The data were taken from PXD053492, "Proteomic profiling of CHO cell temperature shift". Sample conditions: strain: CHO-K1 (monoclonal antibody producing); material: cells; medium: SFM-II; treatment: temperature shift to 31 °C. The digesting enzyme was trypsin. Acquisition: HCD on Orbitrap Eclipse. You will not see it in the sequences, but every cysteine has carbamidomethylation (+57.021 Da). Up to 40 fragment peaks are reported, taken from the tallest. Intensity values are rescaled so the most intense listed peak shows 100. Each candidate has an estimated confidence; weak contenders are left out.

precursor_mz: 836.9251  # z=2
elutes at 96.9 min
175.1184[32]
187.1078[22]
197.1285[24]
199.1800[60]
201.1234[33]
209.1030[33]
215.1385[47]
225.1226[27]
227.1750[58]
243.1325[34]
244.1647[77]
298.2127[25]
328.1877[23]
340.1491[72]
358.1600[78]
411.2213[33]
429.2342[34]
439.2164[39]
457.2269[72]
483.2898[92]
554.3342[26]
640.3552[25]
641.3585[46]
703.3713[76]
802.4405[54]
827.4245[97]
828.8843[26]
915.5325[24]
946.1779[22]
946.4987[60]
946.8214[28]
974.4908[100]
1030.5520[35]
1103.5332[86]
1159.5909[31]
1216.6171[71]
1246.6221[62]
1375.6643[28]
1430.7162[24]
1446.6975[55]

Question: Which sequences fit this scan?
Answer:
  EIDVLEFGESAPAAPK (99%)

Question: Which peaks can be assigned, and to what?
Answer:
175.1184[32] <unassigned>
187.1078[22] <unassigned>
197.1285[24] <unassigned>
199.1800[60] <unassigned>
201.1234[33] <unassigned>
209.1030[33] <unassigned>
215.1385[47] <a2>
225.1226[27] <b2-H2O>
227.1750[58] <unassigned>
243.1325[34] <b2>
244.1647[77] <y2>
298.2127[25] <unassigned>
328.1877[23] <internal IDV>
340.1491[72] <b3-H2O>
358.1600[78] <b3>
411.2213[33] <unassigned>
429.2342[34] <a4>
439.2164[39] <b4-H2O>
457.2269[72] <b4>
483.2898[92] <y5>
554.3342[26] <y6>
640.3552[25] <unassigned>
641.3585[46] <y7>
703.3713[76] <unassigned>
802.4405[54] <unassigned>
827.4245[97] <y9>
828.8843[26] <unassigned>
915.5325[24] <unassigned>
946.1779[22] <unassigned>
946.4987[60] <unassigned>
946.8214[28] <unassigned>
974.4908[100] <y10>
1030.5520[35] <unassigned>
1103.5332[86] <y11>
1159.5909[31] <unassigned>
1216.6171[71] <y12>
1246.6221[62] <unassigned>
1375.6643[28] <unassigned>
1430.7162[24] <y14>
1446.6975[55] <unassigned>

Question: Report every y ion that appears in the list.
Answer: y2, y5, y6, y7, y9, y10, y11, y12 and y14.